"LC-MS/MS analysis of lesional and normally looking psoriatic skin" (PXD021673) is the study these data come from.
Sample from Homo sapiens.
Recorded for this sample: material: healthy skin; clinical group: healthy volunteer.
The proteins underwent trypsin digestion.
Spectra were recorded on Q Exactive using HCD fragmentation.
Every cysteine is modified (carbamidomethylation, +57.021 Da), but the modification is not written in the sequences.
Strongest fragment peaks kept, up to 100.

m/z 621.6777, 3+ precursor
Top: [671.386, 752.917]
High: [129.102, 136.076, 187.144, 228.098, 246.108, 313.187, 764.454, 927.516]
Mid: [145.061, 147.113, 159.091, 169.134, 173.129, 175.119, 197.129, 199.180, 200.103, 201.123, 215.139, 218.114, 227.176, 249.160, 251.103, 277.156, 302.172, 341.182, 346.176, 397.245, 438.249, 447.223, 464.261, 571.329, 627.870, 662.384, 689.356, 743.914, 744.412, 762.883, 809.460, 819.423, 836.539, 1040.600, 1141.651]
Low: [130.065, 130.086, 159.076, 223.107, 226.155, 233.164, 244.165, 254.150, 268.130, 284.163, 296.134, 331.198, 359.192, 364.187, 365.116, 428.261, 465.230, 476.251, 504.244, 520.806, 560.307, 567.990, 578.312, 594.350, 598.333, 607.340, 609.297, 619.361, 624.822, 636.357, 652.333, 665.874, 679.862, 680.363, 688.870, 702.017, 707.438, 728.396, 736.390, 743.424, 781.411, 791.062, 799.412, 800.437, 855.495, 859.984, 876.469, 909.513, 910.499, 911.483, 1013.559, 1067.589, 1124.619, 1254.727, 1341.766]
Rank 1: SGTLYSLTLYGLRGPHK
Probability correct: 0.98
Error: +3.3 ppm; Intensity explained: 68%; Backbone bonds with an ion: 13 of 16; Order taken from the database: S1-G2, G14-H16
Annotation:
- 147.11: y1
- 438.25: y4
- 594.35: y5
- 707.44: y6
- 764.45: y7
- 927.52: y8
- 464.26: y8^2
- 1040.60: y9
- 520.81: y9^2
- 1141.65: y10
- 571.33: y10^2
- 1254.73: y11
- 627.87: y11^2
- 1341.77: y12
- 671.39: y12^2
- 752.92: y13^2
- 809.46: y14^2
- 859.98: y15^2
- 145.06: b2
- 246.11: b3
- 359.19: b4
- 129.10: y1-H2O
- 130.09: y1-NH3
- 1124.62: y10-NH3
- 619.36: y11-NH3^2
- 662.38: y12-H2O^2
- 743.91: y13-H2O^2
- 744.41: y13-NH3^2
- 228.10: b3-H2O
- 341.18: b4-H2O
- 504.24: b5-H2O
- 218.11: a3
- 331.20: a4
- 159.08: internal GT
- 173.13: internal SL-CO
- 187.14: internal TL-CO
- 197.13: internal TL-H2O
- 201.12: internal SL
- 215.14: internal TL
- 223.11: internal YS-CO
- 249.16: internal LY-CO
- 251.10: internal YS
- 277.16: internal LY
- 284.16: internal SLT-H2O
- 302.17: internal SLT
- 346.18: internal LYS-H2O
- 364.19: internal LYS
- 136.08: Imm-Y